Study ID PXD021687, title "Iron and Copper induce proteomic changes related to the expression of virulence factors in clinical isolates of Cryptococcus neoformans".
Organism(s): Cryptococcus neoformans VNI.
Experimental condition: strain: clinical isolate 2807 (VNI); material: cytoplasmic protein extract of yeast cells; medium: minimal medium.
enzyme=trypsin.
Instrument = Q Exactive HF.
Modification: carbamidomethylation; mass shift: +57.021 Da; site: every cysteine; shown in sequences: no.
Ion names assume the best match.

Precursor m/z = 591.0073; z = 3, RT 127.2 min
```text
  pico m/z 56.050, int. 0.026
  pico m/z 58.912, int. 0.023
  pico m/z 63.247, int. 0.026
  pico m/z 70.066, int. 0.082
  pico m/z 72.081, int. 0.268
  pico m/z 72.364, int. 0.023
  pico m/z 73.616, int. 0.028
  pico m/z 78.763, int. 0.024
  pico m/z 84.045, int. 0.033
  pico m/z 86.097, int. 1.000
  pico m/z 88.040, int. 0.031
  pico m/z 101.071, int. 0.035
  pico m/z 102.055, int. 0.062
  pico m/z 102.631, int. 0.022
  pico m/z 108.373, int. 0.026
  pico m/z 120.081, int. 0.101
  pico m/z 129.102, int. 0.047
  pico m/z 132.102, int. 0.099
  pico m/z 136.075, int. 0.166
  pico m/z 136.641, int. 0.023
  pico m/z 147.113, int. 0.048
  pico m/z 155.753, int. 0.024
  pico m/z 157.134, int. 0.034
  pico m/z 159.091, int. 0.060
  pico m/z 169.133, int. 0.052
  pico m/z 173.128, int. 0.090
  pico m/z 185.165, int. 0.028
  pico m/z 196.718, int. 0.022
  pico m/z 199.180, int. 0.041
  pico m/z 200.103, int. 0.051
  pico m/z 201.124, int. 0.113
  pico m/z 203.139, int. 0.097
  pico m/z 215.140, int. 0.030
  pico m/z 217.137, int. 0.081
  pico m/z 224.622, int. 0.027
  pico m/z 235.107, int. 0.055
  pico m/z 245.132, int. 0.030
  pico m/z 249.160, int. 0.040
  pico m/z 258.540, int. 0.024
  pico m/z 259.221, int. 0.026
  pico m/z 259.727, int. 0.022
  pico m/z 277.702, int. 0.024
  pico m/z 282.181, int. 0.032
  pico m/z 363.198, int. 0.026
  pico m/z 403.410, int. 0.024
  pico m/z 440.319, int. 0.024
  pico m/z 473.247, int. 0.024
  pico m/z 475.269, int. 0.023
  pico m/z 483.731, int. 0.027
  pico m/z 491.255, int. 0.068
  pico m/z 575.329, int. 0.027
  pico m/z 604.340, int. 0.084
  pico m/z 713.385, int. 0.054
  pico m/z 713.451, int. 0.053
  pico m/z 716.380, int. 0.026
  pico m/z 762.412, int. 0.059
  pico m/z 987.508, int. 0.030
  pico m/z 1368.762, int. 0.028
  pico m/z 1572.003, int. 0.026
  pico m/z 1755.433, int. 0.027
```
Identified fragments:
86.097,Imm-L/I
604.340,y5
491.255,y4
762.412,y7
200.103,b2
101.071,Imm-Q
84.045,Imm-Q-NH3
363.198,y3
473.247,y4-H2O
Interpretation: AQLQAITGIISALQTSR
How sure: 0.90
Mods: none; Molecular formula: C76H135N23O25; Calculated monoisotopic mass: 1769.9999 Da; Organism: Cryptococcus neoformans